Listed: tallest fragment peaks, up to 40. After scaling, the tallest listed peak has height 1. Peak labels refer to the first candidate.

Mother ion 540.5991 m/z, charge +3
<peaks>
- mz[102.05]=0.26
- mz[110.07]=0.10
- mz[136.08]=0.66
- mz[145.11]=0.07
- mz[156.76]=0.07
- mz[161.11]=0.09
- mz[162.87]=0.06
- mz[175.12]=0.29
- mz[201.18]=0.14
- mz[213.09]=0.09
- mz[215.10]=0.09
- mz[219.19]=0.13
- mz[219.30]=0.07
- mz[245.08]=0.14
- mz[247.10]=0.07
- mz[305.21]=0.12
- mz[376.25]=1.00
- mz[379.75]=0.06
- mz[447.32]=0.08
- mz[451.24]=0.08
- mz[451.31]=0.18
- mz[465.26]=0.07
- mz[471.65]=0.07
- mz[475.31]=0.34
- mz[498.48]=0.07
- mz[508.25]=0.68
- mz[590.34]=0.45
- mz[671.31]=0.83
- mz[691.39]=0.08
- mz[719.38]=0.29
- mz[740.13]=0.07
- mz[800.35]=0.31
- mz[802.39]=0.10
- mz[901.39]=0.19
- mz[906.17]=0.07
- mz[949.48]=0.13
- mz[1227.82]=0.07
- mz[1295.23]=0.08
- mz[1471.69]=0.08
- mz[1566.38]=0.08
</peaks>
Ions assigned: 376.25 -> b1; 671.31 -> y5; 508.25 -> y4; 136.08 -> imm(Y); 590.34 -> b3; 475.31 -> b2; 800.35 -> y6; 175.12 -> y1; 719.38 -> b4; 102.05 -> imm(E); 901.39 -> y7; 245.08 -> internal DE; 949.48 -> b6; 305.21 -> cleaved tag; 215.10 -> internal VD; 447.32 -> a2; 691.39 -> a4
Putative peptide: (itraq8)-AVDETEYGFER (prob. 99%)
Theoretical neutral mass: 1618.7782 Da | Intensity explained: 75% | Bond coverage: 8 of 10 | Neutral mass: 1618.775 Da | Order not fixed by the main ion series: G8-E10

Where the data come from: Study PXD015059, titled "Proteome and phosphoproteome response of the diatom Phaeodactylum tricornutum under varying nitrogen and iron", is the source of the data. Sample source (organism): Phaeodactylum tricornutum. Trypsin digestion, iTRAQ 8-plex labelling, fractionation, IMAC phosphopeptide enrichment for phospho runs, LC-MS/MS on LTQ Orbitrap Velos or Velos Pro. The sample: material: cells; fraction: fraction 2. The mass spectrometer used for acquisition was LTQ Orbitrap Velos.